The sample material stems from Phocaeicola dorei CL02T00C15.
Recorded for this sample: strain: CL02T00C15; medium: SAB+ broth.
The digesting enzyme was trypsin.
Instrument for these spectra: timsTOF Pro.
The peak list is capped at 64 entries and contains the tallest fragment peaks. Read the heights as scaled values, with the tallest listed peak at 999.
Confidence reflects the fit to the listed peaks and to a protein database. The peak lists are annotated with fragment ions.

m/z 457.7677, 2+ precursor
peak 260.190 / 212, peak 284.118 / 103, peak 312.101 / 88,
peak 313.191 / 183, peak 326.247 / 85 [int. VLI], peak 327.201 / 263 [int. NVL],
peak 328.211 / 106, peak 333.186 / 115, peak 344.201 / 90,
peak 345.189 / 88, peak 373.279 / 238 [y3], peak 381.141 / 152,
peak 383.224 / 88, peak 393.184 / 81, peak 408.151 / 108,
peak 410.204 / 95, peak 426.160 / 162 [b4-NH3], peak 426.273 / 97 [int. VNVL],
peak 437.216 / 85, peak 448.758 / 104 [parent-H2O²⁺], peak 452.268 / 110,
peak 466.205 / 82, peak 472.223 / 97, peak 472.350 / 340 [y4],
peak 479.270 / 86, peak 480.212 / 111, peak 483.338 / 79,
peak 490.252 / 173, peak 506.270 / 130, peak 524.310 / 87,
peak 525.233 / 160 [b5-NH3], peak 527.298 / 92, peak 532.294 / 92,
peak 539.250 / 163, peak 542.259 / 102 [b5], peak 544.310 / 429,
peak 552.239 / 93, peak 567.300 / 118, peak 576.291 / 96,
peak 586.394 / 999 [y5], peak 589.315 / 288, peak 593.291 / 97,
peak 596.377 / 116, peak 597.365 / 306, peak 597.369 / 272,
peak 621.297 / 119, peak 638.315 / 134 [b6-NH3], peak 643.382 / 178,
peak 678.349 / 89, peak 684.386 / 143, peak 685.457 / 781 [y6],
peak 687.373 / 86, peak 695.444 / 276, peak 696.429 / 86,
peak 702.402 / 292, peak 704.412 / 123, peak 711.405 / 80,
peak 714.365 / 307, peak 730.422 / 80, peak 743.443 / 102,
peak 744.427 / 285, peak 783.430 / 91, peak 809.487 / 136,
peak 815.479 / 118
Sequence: DNVNVLIK, 98%
Mods: none | Chemical formula: C40H71N11O13 | Theoretical neutral mass: 913.5233 Da | Share of listed intensity explained: 32% | Cleavages seen: 4 of 7 | Observed mass: 913.521 Da | Order taken from the database: D1-N2, L6-K8